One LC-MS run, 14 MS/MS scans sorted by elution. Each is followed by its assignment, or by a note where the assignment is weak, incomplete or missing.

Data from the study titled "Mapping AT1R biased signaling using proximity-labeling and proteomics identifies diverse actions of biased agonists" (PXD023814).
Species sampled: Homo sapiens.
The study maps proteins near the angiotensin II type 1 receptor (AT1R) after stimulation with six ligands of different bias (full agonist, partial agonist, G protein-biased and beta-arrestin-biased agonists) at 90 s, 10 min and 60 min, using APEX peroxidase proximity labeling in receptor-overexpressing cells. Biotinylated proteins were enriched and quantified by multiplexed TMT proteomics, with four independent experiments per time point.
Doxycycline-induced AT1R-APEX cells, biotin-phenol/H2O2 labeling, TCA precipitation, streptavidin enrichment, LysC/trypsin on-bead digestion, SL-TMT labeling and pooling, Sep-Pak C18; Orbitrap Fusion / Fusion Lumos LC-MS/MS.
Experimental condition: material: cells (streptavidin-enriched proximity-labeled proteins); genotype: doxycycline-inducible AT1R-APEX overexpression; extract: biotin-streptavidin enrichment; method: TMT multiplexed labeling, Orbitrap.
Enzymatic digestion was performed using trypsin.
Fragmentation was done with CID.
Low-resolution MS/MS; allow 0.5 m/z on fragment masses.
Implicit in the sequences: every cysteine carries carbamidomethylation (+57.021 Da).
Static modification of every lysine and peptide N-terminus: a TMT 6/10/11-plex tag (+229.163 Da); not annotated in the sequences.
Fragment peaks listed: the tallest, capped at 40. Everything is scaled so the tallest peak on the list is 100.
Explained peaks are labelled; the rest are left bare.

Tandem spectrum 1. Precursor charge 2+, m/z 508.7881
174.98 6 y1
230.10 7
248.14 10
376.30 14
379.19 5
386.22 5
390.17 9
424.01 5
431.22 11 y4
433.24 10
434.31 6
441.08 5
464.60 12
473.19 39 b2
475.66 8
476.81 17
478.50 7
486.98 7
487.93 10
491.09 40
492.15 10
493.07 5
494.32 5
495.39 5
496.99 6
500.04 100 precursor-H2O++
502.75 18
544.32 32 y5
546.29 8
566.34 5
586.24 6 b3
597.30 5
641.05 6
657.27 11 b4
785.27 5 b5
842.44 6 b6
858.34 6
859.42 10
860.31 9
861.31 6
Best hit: QDLAQGR
Estimated probability: 0.60
Lower-ranked matches: none of these [0.40]

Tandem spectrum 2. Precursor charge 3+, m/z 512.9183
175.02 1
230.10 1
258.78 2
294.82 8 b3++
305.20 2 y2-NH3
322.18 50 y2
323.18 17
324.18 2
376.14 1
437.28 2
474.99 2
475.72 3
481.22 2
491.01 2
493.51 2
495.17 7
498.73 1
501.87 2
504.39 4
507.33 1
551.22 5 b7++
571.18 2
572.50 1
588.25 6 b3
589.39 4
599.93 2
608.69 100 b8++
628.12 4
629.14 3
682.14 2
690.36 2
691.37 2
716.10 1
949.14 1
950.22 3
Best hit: SRDPHYDDFR
Estimated probability: 0.75
Lower-ranked matches: none of these [0.25]

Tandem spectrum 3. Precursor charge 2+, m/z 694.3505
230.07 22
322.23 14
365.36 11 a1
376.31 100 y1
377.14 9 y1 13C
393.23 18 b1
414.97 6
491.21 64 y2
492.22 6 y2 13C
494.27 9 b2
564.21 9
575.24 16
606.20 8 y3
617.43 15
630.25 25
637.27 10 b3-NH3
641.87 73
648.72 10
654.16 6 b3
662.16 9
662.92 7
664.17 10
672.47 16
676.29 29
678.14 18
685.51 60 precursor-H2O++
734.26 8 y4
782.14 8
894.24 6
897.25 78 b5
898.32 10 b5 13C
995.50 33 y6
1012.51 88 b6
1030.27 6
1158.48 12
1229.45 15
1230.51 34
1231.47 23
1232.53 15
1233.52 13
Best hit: YTCQDDK
Estimated probability: 0.90
PTMs: only the fixed ones; Elemental formula: C53[13C]8H96N12[15N]2O20S; Source protein: Integral membrane protein GPR180 (GPR180, Q86V85); Protein positions: 130-136

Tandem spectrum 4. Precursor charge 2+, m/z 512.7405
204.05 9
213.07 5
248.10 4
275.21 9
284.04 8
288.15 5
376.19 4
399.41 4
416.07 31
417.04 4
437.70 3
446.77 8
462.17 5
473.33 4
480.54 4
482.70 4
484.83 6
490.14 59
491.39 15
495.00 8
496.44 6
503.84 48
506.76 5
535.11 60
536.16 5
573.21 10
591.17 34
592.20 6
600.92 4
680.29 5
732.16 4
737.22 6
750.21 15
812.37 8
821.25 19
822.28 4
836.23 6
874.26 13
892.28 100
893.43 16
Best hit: not identified

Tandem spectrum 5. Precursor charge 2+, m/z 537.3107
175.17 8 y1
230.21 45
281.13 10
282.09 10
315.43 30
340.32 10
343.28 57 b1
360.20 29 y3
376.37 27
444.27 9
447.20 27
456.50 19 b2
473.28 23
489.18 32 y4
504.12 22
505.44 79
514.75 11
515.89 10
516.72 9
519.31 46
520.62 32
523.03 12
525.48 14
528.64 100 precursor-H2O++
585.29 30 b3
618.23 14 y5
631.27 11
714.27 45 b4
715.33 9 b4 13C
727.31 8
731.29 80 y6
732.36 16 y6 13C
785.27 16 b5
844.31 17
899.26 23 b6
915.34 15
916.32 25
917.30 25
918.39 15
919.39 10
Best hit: LLEEANR
Estimated probability: 0.90
PTMs: only the fixed ones; Elemental formula: C43[13C]4H81N12[15N]O15; Source protein: FYVE, RhoGEF and PH domain-containing protein 4 (FGD4, Q96M96); Protein positions: 236-242

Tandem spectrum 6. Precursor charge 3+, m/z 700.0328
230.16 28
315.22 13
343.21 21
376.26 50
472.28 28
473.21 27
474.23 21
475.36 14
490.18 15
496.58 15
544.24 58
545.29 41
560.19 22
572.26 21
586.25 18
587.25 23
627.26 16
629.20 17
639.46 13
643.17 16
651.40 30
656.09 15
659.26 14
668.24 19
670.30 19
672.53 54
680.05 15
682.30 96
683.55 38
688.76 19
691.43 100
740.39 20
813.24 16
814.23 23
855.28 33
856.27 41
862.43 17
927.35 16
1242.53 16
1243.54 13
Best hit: not identified

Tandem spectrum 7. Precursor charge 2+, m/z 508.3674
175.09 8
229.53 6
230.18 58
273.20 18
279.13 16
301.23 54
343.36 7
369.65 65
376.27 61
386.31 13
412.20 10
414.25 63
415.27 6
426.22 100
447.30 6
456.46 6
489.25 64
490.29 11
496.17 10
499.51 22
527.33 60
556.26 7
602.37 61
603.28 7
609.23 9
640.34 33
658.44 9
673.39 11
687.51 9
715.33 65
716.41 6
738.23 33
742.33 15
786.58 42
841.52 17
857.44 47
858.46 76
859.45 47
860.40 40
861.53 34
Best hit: none found

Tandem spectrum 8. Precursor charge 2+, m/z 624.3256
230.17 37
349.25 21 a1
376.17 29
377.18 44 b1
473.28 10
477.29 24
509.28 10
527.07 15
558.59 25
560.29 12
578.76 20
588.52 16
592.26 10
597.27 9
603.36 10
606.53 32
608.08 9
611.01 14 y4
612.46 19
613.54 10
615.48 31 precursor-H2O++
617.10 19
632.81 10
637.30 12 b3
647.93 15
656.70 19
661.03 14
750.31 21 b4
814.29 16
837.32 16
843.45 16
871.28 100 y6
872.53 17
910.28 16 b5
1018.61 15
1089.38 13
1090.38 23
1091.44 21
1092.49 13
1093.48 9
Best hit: FPYLCYR
Estimated probability: 0.45
Lower-ranked matches: none of these [0.55]

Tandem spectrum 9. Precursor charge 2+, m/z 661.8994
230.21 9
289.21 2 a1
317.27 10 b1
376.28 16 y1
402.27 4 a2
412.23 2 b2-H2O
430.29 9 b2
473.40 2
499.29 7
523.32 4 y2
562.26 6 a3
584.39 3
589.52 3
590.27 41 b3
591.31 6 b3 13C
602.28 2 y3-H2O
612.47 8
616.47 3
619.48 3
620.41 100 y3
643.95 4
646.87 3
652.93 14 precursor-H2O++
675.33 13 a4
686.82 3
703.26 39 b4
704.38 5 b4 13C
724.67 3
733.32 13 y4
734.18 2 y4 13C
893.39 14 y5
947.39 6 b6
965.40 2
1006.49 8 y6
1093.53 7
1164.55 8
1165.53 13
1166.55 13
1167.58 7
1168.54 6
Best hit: SLCIPFK
Estimated probability: 0.90
PTMs: only the fixed ones; Elemental formula: C56[13C]8H105N11[15N]2O14S

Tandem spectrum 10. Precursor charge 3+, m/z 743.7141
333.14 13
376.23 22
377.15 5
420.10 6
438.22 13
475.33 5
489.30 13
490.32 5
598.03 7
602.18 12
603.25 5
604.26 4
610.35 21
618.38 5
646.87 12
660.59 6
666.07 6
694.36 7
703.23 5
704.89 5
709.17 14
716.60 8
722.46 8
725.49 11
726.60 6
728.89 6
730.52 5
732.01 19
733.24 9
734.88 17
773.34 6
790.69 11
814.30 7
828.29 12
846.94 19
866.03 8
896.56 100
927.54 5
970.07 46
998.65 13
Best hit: no confident match

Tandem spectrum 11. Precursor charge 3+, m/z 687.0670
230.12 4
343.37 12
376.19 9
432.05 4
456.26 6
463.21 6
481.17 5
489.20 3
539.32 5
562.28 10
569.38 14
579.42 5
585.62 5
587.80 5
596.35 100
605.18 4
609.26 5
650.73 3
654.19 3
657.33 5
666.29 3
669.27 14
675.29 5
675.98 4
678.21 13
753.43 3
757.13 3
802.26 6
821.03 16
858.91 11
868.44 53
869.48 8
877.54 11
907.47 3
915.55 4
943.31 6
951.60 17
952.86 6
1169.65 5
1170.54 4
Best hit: no reliable match

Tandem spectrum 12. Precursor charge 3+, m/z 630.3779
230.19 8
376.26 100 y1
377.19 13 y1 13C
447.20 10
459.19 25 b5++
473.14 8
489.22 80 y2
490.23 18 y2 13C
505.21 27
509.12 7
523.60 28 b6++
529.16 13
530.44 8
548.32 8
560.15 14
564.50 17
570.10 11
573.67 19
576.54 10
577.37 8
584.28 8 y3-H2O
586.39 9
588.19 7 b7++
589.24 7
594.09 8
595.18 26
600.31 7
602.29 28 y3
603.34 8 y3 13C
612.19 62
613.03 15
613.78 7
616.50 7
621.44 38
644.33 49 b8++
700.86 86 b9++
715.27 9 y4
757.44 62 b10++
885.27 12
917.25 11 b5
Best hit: TFYYLEQLILK
Estimated probability: 0.95
PTMs: only the fixed ones; Elemental formula: C87[13C]8H147N15[15N]2O22; Source protein: 60S ribosomal export protein NMD3 (NMD3, Q96D46); Protein positions: 168-178

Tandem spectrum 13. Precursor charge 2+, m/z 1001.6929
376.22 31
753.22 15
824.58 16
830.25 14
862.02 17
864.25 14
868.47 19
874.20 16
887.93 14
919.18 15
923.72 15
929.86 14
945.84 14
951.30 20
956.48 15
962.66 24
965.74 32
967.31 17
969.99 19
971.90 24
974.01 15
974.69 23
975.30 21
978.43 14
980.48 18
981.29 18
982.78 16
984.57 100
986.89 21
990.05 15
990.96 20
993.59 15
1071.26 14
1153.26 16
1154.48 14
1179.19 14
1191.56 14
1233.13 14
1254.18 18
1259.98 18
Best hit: unknown

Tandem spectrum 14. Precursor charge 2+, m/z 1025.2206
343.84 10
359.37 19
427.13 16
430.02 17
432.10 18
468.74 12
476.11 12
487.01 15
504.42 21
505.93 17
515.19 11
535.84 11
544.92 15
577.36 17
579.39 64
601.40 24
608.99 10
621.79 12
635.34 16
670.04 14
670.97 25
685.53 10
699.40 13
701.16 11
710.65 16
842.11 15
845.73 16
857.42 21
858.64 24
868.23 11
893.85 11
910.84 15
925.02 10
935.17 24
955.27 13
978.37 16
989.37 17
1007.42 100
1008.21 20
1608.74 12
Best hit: unassigned